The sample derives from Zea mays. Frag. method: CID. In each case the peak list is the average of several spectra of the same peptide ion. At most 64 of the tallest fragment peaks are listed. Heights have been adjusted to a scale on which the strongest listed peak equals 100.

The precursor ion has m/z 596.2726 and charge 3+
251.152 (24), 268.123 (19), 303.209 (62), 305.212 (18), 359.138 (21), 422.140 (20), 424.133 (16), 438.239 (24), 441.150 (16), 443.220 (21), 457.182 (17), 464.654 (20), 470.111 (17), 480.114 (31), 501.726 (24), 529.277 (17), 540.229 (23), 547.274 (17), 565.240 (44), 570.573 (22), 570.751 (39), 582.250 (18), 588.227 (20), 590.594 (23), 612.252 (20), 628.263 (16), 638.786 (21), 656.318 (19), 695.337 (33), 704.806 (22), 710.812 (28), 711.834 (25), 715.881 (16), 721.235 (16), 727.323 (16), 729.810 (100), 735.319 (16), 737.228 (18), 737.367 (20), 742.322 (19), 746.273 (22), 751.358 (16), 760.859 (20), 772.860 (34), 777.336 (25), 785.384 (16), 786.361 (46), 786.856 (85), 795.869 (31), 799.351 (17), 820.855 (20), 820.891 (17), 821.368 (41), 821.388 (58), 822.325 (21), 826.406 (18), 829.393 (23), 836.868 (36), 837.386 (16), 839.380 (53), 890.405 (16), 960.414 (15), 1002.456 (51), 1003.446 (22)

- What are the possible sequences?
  {"NTLGFN[Deamidated]HYYEEDKR": "99%"}

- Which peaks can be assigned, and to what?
  y(2) 303.209, y(4) 547.274, y(6) 839.380, y(7) 1002.456, y(7)^2+ 501.726, y(11)^2+ 729.810, y(12)^2+ 786.361, y(13)^2+ 836.868, y(4)-18 529.277, y(6)-18 821.388, y(6)-17 822.325, y(12)-18^2+ 777.336, b(10)-17^2+ 612.252, precursor-17^3+ 590.594, internal GFN[Deamidated]H 457.182, y(12)^2+ M+1 786.856, y(7) M+1 1003.446